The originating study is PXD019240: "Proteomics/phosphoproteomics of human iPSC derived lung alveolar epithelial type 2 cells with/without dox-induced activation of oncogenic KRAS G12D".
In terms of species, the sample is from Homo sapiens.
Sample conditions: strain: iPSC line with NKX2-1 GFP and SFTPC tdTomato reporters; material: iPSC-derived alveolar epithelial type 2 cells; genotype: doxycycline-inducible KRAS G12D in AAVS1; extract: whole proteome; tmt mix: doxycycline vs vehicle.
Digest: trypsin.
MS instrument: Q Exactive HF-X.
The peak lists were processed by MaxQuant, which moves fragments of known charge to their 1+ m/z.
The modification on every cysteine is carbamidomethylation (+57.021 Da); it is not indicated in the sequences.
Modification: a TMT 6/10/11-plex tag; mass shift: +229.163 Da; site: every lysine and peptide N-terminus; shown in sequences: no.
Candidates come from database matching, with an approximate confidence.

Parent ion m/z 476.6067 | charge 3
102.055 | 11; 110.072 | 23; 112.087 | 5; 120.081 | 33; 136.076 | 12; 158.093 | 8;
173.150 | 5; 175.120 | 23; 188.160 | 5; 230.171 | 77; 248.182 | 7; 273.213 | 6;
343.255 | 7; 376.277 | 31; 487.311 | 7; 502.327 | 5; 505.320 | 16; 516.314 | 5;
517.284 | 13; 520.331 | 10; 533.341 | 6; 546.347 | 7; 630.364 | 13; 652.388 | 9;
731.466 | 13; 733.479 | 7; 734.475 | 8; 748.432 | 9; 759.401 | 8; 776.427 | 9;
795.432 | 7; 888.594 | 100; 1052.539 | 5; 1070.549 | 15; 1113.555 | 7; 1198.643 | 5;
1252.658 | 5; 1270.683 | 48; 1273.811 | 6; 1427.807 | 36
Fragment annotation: [(102.055, "E immonium"), (112.087, "R-NH3 immonium"), (120.081, "F immonium"), (230.171, "cleaved tag"), (376.277, "y1"), (487.311, "y2-H2O"), (505.320, "y2"), (516.314, "b2-NH3"), (517.284, "y6-H2O 2+"), (533.341, "b2"), (630.364, "b3-NH3"), (652.388, "y3"), (748.432, "a4"), (759.401, "b4-NH3"), (776.427, "b4"), (1052.539, "b6"), (1427.807, "prec")]
Candidate peptides:
- FRNEFEK, probability 0.95
Modified residues: only the fixed ones
Formula: C60[13C]8H104N14[15N]2O17
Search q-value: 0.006
From protein: Phytanoyl-CoA dioxygenase, peroxisomal (PHYH, O14832)